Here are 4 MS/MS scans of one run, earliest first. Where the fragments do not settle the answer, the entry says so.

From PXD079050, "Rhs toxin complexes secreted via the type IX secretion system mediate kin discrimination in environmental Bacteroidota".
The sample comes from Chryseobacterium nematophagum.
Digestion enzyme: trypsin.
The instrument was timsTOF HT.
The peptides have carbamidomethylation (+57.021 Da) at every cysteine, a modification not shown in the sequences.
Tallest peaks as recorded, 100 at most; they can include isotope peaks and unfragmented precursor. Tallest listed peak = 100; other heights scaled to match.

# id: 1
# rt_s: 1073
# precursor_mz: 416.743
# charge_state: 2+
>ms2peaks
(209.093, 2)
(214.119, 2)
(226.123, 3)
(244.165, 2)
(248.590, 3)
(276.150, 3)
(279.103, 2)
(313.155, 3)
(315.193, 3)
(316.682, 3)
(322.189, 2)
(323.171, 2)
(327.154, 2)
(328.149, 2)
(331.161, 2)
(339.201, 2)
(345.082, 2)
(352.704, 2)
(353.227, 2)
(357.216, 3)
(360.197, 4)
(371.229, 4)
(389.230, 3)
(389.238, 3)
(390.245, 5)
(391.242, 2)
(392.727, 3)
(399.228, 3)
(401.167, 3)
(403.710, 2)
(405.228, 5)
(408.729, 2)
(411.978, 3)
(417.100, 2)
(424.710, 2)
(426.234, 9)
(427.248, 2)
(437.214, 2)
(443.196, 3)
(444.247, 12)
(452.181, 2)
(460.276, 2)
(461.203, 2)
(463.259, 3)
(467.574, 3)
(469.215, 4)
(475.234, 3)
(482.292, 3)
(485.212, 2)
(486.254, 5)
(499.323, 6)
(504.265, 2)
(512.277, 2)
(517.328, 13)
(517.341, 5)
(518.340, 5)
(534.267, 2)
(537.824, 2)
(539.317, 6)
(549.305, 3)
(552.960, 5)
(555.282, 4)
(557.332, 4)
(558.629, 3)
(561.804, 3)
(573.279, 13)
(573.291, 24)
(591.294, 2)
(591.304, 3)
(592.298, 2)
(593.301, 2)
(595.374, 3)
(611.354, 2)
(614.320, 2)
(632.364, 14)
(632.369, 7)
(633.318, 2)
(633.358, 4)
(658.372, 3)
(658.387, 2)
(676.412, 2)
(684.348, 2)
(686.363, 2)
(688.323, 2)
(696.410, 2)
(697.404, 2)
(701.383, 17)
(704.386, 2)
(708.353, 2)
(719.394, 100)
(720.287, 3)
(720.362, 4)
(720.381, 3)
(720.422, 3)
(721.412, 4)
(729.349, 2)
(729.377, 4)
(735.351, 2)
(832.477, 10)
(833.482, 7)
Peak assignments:
m/z 276.150: y2
m/z 316.682: y5++
m/z 331.161: internal SDK
m/z 357.216: internal DKL
m/z 360.197: y6++
m/z 371.229: y3-H2O
m/z 389.238: y3
m/z 426.234: b4-H2O
m/z 444.247: b4
m/z 486.254: internal DKLE
m/z 499.323: y4-H2O
m/z 517.341: y4
m/z 539.317: b5-H2O
m/z 557.332: b5
m/z 632.364: y5
m/z 658.372: a6
m/z 686.363: b6
m/z 701.383: y6-H2O
m/z 719.394: y6
m/z 832.477: prec
m/z 833.482: prec iso1
Top candidate: LSDKLEK
Match probability: 0.90
Molecular formula: C36H65N9O13
Calculated mass: 831.4702 Da
Observed mass: 831.471 Da

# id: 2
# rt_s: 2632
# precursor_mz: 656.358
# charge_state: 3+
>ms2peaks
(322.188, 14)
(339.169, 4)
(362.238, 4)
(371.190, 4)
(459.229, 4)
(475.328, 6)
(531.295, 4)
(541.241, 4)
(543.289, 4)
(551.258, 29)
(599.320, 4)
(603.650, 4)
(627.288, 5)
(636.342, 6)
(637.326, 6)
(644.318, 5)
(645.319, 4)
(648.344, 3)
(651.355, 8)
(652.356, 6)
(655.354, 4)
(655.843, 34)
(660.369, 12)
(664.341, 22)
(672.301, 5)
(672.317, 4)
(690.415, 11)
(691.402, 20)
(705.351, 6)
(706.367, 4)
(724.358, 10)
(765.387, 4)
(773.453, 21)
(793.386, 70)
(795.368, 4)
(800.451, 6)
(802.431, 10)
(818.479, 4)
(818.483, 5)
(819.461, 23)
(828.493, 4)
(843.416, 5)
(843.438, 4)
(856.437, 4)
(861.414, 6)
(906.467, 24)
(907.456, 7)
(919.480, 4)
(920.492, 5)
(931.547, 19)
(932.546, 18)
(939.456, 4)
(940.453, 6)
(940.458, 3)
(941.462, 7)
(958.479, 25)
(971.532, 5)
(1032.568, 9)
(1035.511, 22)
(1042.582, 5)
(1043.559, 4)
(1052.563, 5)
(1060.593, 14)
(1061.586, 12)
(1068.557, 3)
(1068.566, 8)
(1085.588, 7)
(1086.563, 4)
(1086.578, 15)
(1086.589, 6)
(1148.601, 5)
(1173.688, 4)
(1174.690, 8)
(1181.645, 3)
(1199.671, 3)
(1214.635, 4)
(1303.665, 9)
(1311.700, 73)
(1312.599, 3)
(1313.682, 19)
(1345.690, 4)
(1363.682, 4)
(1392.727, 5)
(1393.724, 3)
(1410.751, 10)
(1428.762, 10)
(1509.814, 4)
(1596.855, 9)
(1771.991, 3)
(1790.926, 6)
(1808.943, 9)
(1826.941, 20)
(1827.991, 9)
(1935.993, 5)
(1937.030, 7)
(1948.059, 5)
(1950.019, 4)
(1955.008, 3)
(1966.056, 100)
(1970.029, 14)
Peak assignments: none made
Top candidate: unknown
Observed mass: 1966.052 Da
A peptide near this m/z would explain some peaks: HGVQELEIELQSQLSKK/3 at m/z 656.03, with y3 362.238, y4 475.328, b5 551.258, b6 664.341, y6 690.415, b7 793.386, b8 906.467, b9 1035.511, y9 1060.593, b10 1148.601, y10 1173.688, b12 1363.682, y15 1771.991

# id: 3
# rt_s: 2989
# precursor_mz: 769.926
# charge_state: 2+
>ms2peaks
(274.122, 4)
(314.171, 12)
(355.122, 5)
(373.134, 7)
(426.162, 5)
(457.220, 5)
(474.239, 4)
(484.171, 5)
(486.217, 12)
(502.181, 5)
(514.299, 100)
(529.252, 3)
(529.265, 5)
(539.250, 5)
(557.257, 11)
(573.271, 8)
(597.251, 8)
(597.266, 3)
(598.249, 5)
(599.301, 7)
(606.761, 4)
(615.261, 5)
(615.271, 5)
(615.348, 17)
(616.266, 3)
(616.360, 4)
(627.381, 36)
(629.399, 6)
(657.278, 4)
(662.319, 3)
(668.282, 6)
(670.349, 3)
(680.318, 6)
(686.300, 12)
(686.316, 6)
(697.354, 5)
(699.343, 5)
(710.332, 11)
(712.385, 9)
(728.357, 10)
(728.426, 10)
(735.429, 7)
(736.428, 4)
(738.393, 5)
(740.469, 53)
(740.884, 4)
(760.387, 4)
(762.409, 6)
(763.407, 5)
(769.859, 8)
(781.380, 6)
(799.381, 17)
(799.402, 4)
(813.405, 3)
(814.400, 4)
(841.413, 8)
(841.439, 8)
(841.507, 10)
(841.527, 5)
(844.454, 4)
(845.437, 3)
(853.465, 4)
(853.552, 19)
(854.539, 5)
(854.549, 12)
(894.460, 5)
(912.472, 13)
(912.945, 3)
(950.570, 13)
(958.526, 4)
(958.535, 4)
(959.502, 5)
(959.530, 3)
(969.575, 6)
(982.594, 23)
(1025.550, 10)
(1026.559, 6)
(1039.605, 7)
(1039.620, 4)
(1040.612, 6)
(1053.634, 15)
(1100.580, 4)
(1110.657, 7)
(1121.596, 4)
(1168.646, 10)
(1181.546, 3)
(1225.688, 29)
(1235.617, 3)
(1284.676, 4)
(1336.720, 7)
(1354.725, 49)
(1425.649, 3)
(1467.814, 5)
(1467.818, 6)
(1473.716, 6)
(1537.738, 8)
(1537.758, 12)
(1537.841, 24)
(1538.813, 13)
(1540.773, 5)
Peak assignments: none made
Top candidate: none found
Observed mass: 1537.837 Da

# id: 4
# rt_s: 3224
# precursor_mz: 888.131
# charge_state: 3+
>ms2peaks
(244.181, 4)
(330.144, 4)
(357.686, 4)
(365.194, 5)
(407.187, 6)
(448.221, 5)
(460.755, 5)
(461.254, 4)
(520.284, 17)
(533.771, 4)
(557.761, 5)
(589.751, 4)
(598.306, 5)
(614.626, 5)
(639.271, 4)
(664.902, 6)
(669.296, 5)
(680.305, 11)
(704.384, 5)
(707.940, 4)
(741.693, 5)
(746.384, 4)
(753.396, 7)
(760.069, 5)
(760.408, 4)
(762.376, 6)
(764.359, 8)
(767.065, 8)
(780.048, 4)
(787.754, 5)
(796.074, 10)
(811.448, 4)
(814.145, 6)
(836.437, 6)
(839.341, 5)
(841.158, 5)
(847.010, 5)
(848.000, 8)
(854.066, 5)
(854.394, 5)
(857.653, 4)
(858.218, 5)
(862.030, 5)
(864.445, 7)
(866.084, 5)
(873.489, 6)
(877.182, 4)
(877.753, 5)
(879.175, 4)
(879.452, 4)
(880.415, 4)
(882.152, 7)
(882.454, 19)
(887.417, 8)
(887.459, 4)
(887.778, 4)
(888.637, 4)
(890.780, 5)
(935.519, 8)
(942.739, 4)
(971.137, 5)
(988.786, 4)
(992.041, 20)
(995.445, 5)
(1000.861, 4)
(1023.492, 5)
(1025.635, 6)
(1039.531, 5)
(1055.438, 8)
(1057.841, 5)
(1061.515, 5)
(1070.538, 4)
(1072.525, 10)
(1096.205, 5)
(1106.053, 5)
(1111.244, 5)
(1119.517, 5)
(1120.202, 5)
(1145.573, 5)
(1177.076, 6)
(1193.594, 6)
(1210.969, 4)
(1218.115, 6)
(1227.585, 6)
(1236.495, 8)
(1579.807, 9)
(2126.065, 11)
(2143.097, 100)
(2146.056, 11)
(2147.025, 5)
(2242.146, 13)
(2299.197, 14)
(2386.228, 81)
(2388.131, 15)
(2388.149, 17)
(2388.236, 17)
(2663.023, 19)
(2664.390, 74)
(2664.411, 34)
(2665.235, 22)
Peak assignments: none made
Top candidate: no reliable match
Observed mass: 2661.371 Da